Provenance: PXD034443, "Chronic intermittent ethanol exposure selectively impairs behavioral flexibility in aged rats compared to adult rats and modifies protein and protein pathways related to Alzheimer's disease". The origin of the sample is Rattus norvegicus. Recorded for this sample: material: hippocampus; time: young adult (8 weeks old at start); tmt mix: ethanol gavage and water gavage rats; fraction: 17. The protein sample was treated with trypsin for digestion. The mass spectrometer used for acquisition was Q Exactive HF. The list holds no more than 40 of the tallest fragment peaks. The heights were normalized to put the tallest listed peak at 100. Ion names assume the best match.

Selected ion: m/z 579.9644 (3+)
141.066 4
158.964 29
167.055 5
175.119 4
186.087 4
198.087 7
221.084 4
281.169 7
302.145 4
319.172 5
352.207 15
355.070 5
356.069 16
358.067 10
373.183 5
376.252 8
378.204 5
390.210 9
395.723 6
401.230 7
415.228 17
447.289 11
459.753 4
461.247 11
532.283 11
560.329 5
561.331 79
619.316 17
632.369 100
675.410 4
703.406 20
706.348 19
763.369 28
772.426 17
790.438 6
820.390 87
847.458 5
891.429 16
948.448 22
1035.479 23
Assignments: 632.369 = b4, 820.390 = y10, 561.331 = b3, 763.369 = y9, 1035.479 = y13, 948.448 = y12, 703.406 = b5, 706.348 = y8, 772.426 = b6-H2O, 619.316 = y7, 891.429 = y11, 461.247 = y5, 447.289 = b2, 532.283 = y6, 390.210 = y4, 376.252 = b1, 790.438 = b6, 319.172 = y3, 847.458 = b7, 373.183 = y4-NH3, 175.119 = y1, 302.145 = y3-NH3, 675.410 = a5, 186.087 = AN internal
Peptide matches: {"(tmtpro)-AANAASGAGGSSAAAGSR": 0.99}
Formula: C62[13C]7H117N23[15N]2O27
Precursor error: -0.7 ppm
Intensity explained: 78%
Backbone bonds with an ion: 16 of 17
Residues whose order the peaks leave open: G16-S17